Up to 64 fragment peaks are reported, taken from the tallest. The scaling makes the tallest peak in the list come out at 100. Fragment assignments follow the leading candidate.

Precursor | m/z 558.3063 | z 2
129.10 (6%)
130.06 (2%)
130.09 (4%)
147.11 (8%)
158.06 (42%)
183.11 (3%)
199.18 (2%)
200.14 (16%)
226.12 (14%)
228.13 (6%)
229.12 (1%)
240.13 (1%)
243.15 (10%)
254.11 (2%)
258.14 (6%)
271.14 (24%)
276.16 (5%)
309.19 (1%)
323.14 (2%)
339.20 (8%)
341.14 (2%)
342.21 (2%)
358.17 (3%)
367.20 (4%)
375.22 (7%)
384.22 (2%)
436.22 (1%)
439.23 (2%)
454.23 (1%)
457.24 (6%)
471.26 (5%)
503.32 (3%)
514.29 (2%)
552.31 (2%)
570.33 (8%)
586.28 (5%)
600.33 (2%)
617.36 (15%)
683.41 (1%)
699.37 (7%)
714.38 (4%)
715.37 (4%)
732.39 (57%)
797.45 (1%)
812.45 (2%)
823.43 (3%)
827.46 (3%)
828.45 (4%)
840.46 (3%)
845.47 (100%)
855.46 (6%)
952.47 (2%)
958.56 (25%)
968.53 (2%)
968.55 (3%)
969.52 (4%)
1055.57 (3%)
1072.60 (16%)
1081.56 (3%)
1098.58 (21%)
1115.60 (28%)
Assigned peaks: 845.47 y7 | 732.39 y6 | 158.06 b1 | 1115.60 prec | 958.56 y8 | 271.14 b2 | 617.36 y5 | 243.15 a2 | 147.11 y1 | 375.22 y3 | 129.10 y1-H2O | 457.24 internal DNKV | 258.14 y2-H2O | 276.16 y2 | 471.26 internal LDNK | 714.38 y6-H2O | 715.37 y6-NH3 | 828.45 y7-NH3 | 130.09 y1-NH3 | 367.20 b3-NH3 | 358.17 internal DNK | 823.43 b7-NH3 | 840.46 b7 | 503.32 y4 | 342.21 internal NKV | 384.22 b3 | 130.06 a1 | 952.47 b8-NH3 | 254.11 b2-NH3 | 600.33 y5-NH3 | 229.12 internal LD | 309.19 y5 2+
Leading candidate: (carb)-NILDNKVEK
Reliability: fair

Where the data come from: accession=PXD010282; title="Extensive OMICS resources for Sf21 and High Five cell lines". Species in the dataset: Spodoptera frugiperda and Trichoplusia ni. Sample conditions: strain: High Five; material: cells; extract: tryptic peptides, high pH reversed-phase prefractionated; method: MaxQuant Andromeda peak list, HCD FTMS. Enzyme: trypsin. Processing: isotope clusters collapsed and converted to charge 1; other peaks left as measured.